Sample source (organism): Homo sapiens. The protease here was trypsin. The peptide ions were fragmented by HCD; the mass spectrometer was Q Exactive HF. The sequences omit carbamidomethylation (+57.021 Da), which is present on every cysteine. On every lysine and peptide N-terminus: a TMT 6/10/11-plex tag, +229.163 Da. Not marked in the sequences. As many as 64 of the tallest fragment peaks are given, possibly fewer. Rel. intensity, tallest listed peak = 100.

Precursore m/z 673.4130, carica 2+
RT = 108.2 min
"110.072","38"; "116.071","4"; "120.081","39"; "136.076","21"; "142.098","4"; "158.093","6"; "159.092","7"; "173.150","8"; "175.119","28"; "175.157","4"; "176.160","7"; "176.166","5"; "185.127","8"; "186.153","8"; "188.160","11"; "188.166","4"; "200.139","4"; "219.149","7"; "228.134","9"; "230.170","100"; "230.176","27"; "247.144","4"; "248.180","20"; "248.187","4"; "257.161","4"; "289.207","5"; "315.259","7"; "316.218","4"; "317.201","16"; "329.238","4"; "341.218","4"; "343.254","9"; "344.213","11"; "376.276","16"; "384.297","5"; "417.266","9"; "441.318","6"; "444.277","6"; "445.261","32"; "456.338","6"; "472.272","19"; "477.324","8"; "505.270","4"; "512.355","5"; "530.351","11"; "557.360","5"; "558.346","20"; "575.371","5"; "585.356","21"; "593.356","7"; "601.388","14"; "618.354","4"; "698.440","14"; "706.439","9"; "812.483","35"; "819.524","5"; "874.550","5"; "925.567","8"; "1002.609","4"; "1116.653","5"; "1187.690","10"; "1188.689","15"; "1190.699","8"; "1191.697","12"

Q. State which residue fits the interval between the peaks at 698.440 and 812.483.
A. The distance between the peaks is 114.043, which fits the residue mass of asparagine (N), 114.043.

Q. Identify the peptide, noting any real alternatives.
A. NQLLNIFVR, probability 0.99

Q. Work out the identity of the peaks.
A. 120.081 = imm F | 158.093 = y1-NH3 | 175.119 = y1 | 230.170 = cleaved tag | 257.161 = y2-NH3 | 316.218 = a1 | 341.218 = int. LLN | 344.213 = b1 | 444.277 = a2 | 472.272 = b2 | 557.360 = a3 | 585.356 = b3 | 698.440 = b4 | 812.483 = b5 | 874.550 = y7 | 925.567 = b6 | 1002.609 = y8

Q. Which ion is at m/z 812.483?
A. You are looking at b5 at m/z 812.483, which corresponds to the first 5 residues (NQLLN), charge 1+.

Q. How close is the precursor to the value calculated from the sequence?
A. theoretical_mz=673.4113; error=+2.5 ppm.

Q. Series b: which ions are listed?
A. b1, b2, b3, b4, b5 and b6.